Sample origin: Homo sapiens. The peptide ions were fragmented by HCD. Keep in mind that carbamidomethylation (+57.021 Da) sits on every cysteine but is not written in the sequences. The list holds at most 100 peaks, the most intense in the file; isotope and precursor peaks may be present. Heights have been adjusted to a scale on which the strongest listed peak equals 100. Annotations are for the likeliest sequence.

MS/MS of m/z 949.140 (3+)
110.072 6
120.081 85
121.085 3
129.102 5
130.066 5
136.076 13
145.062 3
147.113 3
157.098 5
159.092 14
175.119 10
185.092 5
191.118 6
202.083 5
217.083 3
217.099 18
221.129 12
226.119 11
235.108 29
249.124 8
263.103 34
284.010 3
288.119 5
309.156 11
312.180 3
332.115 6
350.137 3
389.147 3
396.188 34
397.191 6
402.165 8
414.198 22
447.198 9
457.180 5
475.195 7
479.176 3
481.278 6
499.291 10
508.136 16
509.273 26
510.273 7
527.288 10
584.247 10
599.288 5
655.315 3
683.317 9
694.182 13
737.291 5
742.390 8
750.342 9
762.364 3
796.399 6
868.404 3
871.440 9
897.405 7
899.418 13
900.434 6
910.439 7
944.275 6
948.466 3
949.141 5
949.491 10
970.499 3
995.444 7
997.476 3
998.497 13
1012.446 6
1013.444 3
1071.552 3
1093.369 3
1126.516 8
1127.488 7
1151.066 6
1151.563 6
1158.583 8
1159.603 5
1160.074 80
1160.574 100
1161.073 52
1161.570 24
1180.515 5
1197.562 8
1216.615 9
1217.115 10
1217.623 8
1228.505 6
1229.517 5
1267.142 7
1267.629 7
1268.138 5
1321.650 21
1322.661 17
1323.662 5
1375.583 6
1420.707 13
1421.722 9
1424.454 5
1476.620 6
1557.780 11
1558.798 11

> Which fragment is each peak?
ion	m/z
y1	175.119
y6	742.390
y7	871.440
y8	970.499
y9	1071.552
y10	1158.583
y11	1321.650
y12	1420.707
y13	1557.780
y20^2	1160.074
y21^2	1216.615
y22^2	1267.142
b2	185.092
b4	414.198
b5	527.288
y20-18^2	1151.066
b4-18	396.188
b5-18	509.273
a2	157.098
a5	499.291
p^3	949.141
int. TDA	288.119
int. EGY	350.137
imm(H)	110.072
imm(Y)	136.076
b4-18 M+1	397.191
b5-18 M+1	510.273
y20-18^2 M+1	1151.563
y20^2 M+1	1160.574
y20^2 M+2	1161.073
y20^2 M+3	1161.570
y21^2 M+1	1217.115
y21^2 M+2	1217.623
y11 M+1	1322.661
y11 M+2	1323.662
y12 M+1	1421.722

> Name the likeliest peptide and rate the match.
SPQTIPTYTDALHVYSTVEGYIAYR
How sure: secure, 99%